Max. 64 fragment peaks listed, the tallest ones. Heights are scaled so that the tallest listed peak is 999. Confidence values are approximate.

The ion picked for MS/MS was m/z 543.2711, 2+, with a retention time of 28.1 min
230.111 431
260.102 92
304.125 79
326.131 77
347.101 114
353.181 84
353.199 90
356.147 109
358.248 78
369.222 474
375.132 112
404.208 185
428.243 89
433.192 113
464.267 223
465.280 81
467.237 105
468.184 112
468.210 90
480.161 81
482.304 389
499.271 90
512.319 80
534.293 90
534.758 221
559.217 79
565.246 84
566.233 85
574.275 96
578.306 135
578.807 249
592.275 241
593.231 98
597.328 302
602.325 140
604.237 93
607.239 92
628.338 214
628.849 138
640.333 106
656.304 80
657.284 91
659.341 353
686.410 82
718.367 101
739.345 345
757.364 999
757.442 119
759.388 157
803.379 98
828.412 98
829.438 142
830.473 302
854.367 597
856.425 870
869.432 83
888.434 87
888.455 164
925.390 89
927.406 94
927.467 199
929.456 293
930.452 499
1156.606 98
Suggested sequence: [Carbamidomethyl]-TAVC[Carbamidomethyl]DIPPR
How sure: 80%
Runners-up: something else [20%]
Labelled peaks:
* 230.111 = b_2
* 369.222 = y_3
* 375.132 = VC[Carbamidomethyl]D internal
* 465.280 = y_4-NH3
* 482.304 = y_4
* 534.758 = p-NH3^2
* 597.328 = y_5
* 604.237 = b_5
* 739.345 = y_6-H2O
* 757.364 = y_6
* 856.425 = y_7
* 927.467 = y_8

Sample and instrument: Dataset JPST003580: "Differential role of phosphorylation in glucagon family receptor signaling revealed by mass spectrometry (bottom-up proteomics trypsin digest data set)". organism=Homo sapiens. Sample conditions: strain: FreeStyle 293-F; material: cells; treatment: vehicle (DMSO); time: 10 min. Proteins were digested with trypsin.